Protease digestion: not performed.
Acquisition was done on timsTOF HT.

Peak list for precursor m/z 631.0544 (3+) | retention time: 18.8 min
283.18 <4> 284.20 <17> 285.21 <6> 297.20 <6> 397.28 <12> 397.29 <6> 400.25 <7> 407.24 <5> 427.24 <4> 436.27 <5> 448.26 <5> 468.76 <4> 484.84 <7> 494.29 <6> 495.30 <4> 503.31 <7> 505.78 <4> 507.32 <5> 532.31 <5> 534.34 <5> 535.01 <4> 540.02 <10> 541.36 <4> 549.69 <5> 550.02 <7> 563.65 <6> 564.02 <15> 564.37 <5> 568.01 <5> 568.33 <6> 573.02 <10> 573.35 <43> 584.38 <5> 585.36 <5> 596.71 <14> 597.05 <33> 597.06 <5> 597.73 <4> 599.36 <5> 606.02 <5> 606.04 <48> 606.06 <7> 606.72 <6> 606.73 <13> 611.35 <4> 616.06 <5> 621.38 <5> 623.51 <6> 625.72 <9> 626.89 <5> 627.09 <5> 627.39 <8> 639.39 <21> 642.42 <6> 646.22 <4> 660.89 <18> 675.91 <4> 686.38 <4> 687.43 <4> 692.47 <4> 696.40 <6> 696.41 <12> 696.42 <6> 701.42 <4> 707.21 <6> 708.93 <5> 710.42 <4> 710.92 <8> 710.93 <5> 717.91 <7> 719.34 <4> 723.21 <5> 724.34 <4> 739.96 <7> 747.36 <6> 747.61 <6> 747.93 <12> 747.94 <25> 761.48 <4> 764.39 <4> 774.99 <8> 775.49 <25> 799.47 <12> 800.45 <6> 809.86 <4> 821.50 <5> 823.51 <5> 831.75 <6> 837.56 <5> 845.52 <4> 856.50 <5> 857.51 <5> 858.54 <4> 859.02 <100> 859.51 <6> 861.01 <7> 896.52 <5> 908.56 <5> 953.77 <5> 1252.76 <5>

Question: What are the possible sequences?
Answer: AVLLPKKSSATVGPKAPAVG
Estimated confidence: secure

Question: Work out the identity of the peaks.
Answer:
639.39: y7
696.41: y8 +G
896.52: y10 +TV
747.93: y16 2+
861.01: y18 2+ +LL
284.20: b3 +AVL
397.28: b4 +L
837.56: b8
1252.76: b13
626.89: b13 2+
774.99: b16 2+ +PKA
823.51: b17 2+ +P
859.02: b18 2+ +A
908.56: b19 2+ +V

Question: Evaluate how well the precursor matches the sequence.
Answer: m/z calculated: 631.0507. Resulting error: +5.9 ppm.

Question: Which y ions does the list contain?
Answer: y7, y8, y10, y16 and y18.

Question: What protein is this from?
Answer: Histone H2AX (H2ax, P27661), residues 114 to 133.

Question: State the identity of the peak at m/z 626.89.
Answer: Peak at m/z 626.89, assigned b13 2+: the first 13 residues (AVLLPKKSSATVG), charge 2+.